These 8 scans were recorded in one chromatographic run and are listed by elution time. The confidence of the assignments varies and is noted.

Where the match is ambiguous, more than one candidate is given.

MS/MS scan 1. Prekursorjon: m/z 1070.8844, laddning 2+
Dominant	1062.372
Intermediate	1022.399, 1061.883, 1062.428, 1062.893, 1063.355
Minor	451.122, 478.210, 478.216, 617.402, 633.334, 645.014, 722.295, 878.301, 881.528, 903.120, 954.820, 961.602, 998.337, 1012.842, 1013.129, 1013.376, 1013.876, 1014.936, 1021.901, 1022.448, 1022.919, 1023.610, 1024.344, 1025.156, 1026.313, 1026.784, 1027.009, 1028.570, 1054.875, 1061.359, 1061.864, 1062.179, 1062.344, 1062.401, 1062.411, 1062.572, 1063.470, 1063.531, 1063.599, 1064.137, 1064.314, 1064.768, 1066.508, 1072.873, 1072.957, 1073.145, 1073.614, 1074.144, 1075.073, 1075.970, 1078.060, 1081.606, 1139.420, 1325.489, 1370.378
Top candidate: not identified

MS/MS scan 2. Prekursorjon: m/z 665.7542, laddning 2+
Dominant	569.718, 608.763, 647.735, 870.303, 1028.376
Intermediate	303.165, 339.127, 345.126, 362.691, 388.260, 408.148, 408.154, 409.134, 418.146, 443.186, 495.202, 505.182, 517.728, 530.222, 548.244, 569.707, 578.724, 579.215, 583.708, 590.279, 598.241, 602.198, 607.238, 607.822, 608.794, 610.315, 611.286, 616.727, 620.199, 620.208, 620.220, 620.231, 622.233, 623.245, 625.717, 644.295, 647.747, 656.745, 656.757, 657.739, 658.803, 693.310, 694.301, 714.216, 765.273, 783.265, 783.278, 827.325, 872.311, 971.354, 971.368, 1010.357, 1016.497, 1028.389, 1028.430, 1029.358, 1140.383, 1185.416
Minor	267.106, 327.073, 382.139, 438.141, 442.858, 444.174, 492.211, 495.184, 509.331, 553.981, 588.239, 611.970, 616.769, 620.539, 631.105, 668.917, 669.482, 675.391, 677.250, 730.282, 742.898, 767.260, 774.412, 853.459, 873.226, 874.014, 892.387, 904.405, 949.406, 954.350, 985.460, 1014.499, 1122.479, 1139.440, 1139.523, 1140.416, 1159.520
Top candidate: SSQGTSYDSY[Phospho]R (prob. 0.99)
Interpreted peaks: y6 = 870.303 | y9-H2O 2+ = 569.718 | y8 = 1028.376 | p-H2O 2+ = 656.745 | y4 = 620.208 | y9 2+ = 578.724 | y10 2+ = 622.233 | b6-H2O = 530.222 | y5 = 783.265 | y4-H2O = 602.198 | y7 = 971.354 | y2 = 418.146 | y8-H2O = 1010.357 | y3 = 505.182 | b5-H2O = 443.186 | y5-H2O = 765.273 | b5-NH3 = 444.174 | p-H3PO4 2+ = 616.769

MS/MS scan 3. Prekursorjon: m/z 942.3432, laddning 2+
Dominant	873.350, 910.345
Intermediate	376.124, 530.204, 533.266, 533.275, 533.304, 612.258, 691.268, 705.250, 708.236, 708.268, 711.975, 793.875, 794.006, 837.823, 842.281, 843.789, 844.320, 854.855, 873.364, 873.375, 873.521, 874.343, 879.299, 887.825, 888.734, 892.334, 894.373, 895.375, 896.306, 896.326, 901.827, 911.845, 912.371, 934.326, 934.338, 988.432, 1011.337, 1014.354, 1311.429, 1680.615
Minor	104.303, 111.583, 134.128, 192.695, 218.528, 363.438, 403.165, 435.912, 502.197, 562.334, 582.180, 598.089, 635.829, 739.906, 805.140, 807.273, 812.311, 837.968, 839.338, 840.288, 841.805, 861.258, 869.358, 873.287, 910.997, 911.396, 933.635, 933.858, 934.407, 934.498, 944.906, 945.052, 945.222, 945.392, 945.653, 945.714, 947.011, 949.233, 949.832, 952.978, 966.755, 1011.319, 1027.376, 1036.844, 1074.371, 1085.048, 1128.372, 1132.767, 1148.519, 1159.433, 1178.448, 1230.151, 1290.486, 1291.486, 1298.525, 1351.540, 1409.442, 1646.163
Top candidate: M[Oxidation]GGGGAM[Oxidation]NMGDPY[Phospho]GSGGQK (prob. 0.90)
Interpreted peaks: y8 = 873.350 | p-CH4SO 2+ = 910.345 | b11 = 1011.337 | b10 = 896.306 | y6 = 533.266 | b5 = 376.124 | b7-CH4SO = 530.204 | b8 = 708.236 | y12 M+1 = 1291.486 | y12 = 1290.486 | y10-H2O = 1027.376 | y11-NH3 = 1159.433

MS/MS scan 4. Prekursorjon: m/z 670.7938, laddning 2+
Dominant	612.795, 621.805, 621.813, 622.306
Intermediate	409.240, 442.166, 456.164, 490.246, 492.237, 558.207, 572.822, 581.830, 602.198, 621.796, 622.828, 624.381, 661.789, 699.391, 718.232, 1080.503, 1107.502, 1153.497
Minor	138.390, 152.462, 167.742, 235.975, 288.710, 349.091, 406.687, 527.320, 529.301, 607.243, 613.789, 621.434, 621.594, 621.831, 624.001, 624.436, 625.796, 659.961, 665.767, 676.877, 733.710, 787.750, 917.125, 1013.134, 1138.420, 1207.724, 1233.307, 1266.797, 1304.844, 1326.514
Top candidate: none found

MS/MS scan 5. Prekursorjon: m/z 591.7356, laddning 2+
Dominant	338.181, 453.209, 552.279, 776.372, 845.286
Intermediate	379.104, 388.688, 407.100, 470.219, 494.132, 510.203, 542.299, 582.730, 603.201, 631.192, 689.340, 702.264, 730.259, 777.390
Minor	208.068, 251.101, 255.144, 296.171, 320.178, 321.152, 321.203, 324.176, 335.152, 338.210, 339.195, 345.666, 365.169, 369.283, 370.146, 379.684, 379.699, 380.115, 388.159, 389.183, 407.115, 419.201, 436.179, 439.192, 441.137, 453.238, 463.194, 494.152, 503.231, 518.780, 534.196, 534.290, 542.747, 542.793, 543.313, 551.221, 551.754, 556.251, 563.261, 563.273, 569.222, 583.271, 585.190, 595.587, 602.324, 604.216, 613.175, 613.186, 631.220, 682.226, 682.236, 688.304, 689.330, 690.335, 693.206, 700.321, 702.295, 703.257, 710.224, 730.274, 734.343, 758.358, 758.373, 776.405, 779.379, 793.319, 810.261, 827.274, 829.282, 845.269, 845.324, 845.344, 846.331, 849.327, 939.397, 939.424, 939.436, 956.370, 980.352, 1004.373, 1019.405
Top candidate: Y[Phospho]YSHVDYR (prob. 0.60) / YY[Phospho]SHVDYR (prob. 0.35)
The peaks do not settle the modification site.
Interpreted peaks (first sequence): y2 = 338.181 | b6 = 845.286 | y6 = 776.372 | y4 = 552.279 | y3 = 453.209 | b4 = 631.192 | a2 = 379.104 | b2 = 407.100 | p-H2O 2+ = 582.730 | y5 = 689.340 | b5 = 730.259 | y6 2+ = 388.688 | a5 = 702.264 | b3 = 494.132 | y7 2+ = 470.219 | y6-H2O = 758.358 | b4-H2O = 613.186 | p-H3PO4 2+ = 542.747 | y3-NH3 = 436.179 | internal SHVD = 439.192 | y6-H2O 2+ = 379.684 | internal YS = 251.101 | y2-NH3 = 321.152 | internal YSH = 388.159 | y7 = 939.436 | b6-H2O = 827.274

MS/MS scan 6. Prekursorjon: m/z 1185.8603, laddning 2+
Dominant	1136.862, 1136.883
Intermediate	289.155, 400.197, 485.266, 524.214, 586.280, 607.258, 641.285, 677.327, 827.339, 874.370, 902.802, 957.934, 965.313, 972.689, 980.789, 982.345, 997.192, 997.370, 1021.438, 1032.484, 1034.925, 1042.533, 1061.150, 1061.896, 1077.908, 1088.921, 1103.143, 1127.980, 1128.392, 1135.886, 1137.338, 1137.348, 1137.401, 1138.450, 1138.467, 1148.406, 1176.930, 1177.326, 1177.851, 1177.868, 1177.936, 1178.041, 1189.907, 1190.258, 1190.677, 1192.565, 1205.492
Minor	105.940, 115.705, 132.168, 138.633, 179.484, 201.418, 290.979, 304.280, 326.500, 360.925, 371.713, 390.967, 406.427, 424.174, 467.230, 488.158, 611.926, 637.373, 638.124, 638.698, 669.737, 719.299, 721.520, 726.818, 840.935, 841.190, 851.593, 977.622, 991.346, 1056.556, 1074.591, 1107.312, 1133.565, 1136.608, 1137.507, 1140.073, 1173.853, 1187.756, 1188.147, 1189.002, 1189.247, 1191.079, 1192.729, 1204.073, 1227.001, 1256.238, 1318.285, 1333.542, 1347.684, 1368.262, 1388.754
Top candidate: unidentified

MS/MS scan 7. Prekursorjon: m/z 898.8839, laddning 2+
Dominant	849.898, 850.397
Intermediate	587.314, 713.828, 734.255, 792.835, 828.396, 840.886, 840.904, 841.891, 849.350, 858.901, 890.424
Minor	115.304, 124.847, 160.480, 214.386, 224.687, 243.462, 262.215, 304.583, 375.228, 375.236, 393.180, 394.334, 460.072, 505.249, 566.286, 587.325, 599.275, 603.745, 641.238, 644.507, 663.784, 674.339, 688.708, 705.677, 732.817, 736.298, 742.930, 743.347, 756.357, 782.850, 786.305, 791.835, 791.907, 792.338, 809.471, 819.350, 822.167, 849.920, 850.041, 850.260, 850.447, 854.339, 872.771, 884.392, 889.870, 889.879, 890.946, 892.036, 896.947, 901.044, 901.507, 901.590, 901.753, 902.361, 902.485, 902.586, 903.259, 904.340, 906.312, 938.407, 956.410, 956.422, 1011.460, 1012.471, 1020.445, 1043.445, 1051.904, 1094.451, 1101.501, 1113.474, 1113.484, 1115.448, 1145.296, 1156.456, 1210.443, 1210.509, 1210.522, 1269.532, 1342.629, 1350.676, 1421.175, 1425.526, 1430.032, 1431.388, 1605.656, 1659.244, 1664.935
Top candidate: VDNLTY[Phospho]RTS[Phospho]PDSLR (prob. 0.80)
Interpreted peaks: p-H3PO4 2+ = 849.898 | y5 = 587.314 | y13 2+ = 849.350 | y12 2+ M+2 = 792.835 | y3 = 375.236 | y12 2+ M+1 = 792.338 | p-H2O 2+ = 889.879 | b6 = 786.305 | y12 2+ = 791.835 | b8 = 1043.445 | y6-H2O = 736.298 | y8 = 1011.460 | b9 = 1210.443

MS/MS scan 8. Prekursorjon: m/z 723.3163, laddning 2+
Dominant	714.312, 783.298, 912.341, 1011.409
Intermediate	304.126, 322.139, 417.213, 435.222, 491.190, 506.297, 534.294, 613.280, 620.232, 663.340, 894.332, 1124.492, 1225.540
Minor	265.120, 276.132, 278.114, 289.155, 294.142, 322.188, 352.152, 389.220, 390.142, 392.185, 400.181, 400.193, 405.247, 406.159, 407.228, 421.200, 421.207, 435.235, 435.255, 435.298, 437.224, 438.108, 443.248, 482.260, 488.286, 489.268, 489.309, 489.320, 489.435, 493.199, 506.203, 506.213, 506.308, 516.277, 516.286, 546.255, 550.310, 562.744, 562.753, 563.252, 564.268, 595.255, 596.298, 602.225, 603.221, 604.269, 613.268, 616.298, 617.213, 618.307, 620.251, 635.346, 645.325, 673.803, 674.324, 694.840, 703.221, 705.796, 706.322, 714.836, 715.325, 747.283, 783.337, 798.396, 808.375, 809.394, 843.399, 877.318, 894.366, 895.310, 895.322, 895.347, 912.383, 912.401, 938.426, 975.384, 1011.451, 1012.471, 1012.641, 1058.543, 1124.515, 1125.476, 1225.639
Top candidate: GYTLVEYETY[Phospho]K (prob. 0.99)
Interpreted peaks: y6 = 912.341 | y7 = 1011.409 | y5 = 783.298 | p-H2O 2+ = 714.312 | y6-H2O = 894.332 | b4-H2O = 417.213 | b4 = 435.222 | b5 = 534.294 | y8 = 1124.492 | b3 = 322.139 | y4 = 620.232 | y3 = 491.190 | y9 = 1225.540 | b3-H2O = 304.126 | a5 = 506.297 | b6 = 663.340 | y2 = 390.142 | y9-H2O 2+ = 604.269 | b5-H2O = 516.286 | b6-H2O = 645.325 | a4 = 407.228 | y4-H2O = 602.225 | y9 2+ = 613.268 | y7 2+ = 506.203 | a3 = 294.142 | y6-NH3 = 895.310 | internal TLVE = 443.248 | y8 2+ = 562.753 | internal VEY = 392.185 | p-H3PO4 2+ = 674.324 | internal YT = 265.120

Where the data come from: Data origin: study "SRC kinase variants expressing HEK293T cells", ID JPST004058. Material from Homo sapiens was analysed. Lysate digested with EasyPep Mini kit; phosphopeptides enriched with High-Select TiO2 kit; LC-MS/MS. The sample: strain: HEK293T; material: cell lysate; extract: TiO2 phosphopeptide enrichment. Enzyme used for proteolysis: trypsin.